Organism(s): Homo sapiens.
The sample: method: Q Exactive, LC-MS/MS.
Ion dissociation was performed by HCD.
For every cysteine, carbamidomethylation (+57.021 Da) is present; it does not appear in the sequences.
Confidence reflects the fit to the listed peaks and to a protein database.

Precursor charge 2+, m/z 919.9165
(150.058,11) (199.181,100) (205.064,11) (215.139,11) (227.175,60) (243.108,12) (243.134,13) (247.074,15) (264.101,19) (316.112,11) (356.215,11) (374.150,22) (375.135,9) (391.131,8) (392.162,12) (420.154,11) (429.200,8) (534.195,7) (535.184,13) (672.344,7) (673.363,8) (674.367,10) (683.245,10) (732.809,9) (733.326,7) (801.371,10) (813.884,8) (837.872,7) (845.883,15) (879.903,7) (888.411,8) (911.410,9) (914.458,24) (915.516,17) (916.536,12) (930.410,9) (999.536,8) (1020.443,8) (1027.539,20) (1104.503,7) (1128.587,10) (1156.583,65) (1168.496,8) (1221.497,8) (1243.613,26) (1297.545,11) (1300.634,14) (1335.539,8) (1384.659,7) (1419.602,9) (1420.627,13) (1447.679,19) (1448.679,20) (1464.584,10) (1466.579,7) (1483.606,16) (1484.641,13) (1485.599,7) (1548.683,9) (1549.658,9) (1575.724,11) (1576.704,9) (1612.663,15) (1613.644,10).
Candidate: LLEGEESRLESGM[+15.9949]QNM (secure, 99%)
Modifications: oxidation on M13
Chemical formula: C73H123N21O30S2
Calculated mass: 1837.8186 Da
Organism: Homo sapiens
Observed mass: 1837.818 Da
Order not shown by the fragments: G4-E5, S7-R8
Assignments:
(150.058,11)[y1] (199.181,100)[a2] (205.064,11)[int(GM[+15.9949])] (215.139,11)[int(LE-CO)] (227.175,60)[b2] (243.108,12)[int(QN)] (243.134,13)[int(LE)] (247.074,15)[y2-NH3] (264.101,19)[y2] (316.112,11)[int(EGE)] (356.215,11)[b3] (374.150,22)[y3-H2O] (375.135,9)[y3-NH3] (391.131,8)[?] (392.162,12)[y3] (420.154,11)[int(SGM[+15.9949]Q)] (429.200,8)[int(LEGE)] (534.195,7)[?] (535.184,13)[?] (672.344,7)[?] (673.363,8)[?] (674.367,10)[?] (683.245,10)[y6] (732.809,9)[?] (733.326,7)[?] (801.371,10)[?] (813.884,8)[?] (837.872,7)[?] (845.883,15)[?] (879.903,7)[?] (888.411,8)[?] (911.410,9)[precursor-NH3^2+] (914.458,24)[b8] (915.516,17)[?] (916.536,12)[?] (930.410,9)[?] (999.536,8)[?] (1020.443,8)[?] (1027.539,20)[b9] (1104.503,7)[y10-CH4SO] (1128.587,10)[a10] (1156.583,65)[b10] (1168.496,8)[y10] (1221.497,8)[?] (1243.613,26)[b11] (1297.545,11)[y11] (1300.634,14)[b12] (1335.539,8)[?] (1384.659,7)[?] (1419.602,9)[?] (1420.627,13)[?] (1447.679,19)[b13] (1448.679,20)[b13 13C] (1464.584,10)[?] (1466.579,7)[y13-NH3] (1483.606,16)[y13] (1484.641,13)[?] (1485.599,7)[?] (1548.683,9)[?] (1549.658,9)[?] (1575.724,11)[b14] (1576.704,9)[?] (1612.663,15)[y14] (1613.644,10)[?].